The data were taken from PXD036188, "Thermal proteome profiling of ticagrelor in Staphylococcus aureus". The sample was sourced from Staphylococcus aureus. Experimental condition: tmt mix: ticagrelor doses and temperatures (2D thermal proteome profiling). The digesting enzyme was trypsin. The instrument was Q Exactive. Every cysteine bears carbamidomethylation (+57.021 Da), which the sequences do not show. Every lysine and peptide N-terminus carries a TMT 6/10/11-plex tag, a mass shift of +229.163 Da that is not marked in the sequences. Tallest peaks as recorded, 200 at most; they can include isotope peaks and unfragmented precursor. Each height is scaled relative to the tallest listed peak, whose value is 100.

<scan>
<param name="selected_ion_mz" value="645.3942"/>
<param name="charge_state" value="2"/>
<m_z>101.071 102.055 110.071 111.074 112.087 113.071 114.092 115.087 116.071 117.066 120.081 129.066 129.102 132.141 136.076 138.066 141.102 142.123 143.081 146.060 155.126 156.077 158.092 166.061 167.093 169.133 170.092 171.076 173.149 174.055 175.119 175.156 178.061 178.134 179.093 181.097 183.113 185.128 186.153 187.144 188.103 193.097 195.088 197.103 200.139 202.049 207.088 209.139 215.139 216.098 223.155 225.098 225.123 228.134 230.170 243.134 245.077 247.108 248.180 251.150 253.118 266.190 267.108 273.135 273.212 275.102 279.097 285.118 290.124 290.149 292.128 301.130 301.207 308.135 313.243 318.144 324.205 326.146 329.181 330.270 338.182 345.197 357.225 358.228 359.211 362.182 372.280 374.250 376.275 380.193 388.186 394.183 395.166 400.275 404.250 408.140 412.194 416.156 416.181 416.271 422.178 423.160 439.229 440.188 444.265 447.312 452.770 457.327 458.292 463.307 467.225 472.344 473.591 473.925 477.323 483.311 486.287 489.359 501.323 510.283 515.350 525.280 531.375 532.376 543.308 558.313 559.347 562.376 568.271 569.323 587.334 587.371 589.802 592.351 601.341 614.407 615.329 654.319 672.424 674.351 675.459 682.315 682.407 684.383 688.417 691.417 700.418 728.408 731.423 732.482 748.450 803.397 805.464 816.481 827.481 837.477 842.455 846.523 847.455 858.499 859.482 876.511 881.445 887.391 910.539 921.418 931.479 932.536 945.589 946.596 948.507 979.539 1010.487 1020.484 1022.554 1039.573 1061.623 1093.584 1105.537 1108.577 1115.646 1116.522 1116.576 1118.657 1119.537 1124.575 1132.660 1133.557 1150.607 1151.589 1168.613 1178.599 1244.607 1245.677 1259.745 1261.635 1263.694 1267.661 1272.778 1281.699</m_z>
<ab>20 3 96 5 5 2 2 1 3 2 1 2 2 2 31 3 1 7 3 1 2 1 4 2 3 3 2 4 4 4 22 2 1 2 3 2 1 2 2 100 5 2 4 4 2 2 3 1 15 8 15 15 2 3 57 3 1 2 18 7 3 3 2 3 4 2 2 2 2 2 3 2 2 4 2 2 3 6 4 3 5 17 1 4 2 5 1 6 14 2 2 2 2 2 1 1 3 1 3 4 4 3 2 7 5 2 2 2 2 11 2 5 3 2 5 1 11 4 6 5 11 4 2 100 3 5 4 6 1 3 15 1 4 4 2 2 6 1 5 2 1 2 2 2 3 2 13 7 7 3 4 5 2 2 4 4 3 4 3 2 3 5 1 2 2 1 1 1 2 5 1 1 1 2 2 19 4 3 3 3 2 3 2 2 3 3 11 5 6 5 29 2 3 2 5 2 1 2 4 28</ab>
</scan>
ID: DVNGLVSK
Estimated probability: 90%
Next best: none
Molecular formula: C51[13C]8H102N12[15N]2O17 | Share of listed intensity explained: 15% | Backbone bonds with an ion: 7 of 7
Peak labels: y1 at 376.275, y2 at 463.307, y3 at 562.376, y4 at 675.459, y5 at 732.482, y6 at 846.523, y7 at 945.589, b1 at 345.197, b2 at 444.265, b3 at 558.313, b4 at 615.329, b5 at 728.408, b6 at 827.481, y5-17(2+) at 358.228, a2 at 416.271, a4 at 587.334, a5 at 700.418, whole tag at 230.170